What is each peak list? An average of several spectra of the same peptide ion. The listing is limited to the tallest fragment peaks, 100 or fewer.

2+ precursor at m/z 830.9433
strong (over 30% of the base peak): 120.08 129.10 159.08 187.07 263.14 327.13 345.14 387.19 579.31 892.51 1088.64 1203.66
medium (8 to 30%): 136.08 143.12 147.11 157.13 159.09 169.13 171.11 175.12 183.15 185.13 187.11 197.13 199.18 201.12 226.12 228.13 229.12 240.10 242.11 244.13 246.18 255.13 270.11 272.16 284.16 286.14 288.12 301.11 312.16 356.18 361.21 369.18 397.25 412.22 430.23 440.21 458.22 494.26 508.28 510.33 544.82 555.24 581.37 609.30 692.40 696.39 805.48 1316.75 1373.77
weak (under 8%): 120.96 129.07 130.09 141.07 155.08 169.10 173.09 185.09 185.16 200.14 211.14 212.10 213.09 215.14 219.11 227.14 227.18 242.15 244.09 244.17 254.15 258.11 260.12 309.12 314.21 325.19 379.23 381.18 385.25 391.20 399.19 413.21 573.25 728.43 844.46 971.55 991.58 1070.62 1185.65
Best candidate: DATGIDPVSLIAFDKV
Estimated confidence: near certain
PTMs: none
Bond coverage: 13 of 15
Taxon: Escherichia coli
Residues whose order the peaks leave open: D1-A2, K15-V16
Interpreted peaks: 1088.64 = y10, 327.13 = b4-H2O, 1203.66 = y11, 345.14 = b4, 187.07 = b2, 579.31 = y5, 159.08 = a2, 387.19 = TGID internal, 120.08 = immonium F, 892.51 = y8, 288.12 = b3, 508.28 = y4, 270.11 = b3-H2O, 430.23 = a5, 246.18 = y2, 244.13 = DK internal, 692.40 = y6, 143.12 = GI-CO internal, 1373.77 = y13, 361.21 = y3, 458.22 = b5, 171.11 = GI internal, 286.14 = GID internal, 169.13 = PV-CO internal, 397.25 = PVSL internal, 197.13 = PV internal, 555.24 = b6-H2O, 510.33 = PVSLI internal, 440.21 = b5-H2O, 201.12 = SL internal, 581.37 = PVSLIA internal, 272.16 = TGI internal, 805.48 = y7, 284.16 = PVS internal, 1316.75 = y12, 199.18 = LI-CO internal, 185.13 = IA internal, 229.12 = ID internal, 312.16 = DPV internal, 157.13 = IA-CO internal, 187.11 = VS internal, 544.82 = y10++, 213.09 = DP internal, 219.11 = AF internal, 254.15 = TGI-H2O internal, 227.18 = LI internal, 573.25 = b6, 173.09 = AT internal, 991.58 = y9, 399.19 = DPVS internal, 185.09 = DP-CO internal, 385.25 = SLIA internal, 1185.65 = y11-H2O, 391.20 = FDK internal, 314.21 = SLI internal, 1070.62 = y10-H2O, 169.10 = VS-H2O internal, 155.08 = AT-H2O internal, 260.12 = a3

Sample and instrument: The sample was taken from Escherichia coli. Method used for fragmentation: HCD.